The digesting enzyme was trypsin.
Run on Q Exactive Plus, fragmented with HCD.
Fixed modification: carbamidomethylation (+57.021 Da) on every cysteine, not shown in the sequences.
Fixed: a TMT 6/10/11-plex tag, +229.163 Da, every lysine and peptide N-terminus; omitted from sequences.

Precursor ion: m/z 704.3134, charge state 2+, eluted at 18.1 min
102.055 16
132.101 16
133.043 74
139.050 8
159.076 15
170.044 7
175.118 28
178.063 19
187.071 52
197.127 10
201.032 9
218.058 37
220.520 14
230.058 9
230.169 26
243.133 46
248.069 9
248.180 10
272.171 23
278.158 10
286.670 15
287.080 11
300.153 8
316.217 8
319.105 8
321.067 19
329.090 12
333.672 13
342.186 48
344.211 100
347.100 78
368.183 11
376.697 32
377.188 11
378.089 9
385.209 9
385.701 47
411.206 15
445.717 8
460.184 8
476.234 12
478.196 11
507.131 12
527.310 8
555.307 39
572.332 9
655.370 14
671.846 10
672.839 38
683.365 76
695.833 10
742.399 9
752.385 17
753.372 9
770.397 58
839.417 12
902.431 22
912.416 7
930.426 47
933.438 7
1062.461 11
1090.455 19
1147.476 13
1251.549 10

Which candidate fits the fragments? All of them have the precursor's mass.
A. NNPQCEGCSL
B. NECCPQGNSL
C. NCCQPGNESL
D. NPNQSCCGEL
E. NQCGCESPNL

Chosen: D (NPNQSCCGEL). Matched ions (b and y): 4 for A, 2 for B, 2 for C, 9 for D and 2 for E.

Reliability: 0.99
Annotated peaks:
132.101,y1
478.196,y4
344.211,b1
555.307,b3
683.365,b4
770.397,b5
930.426,b6
1090.455,b7
1147.476,b8
243.133,y2-H2O
300.153,y3-H2O
460.184,y4-H2O
752.385,b5-H2O
753.372,b5-NH3
912.416,b6-H2O
316.217,a1
527.310,a3
655.370,a4
742.399,a5
902.431,a6
1062.461,a7
329.090,int(CGE-H2O)
347.100,int(CGE)
378.089,int(CCG)
507.131,int(CCGE)
102.055,imm(E)
133.043,imm(C(cam))
230.169,intact tag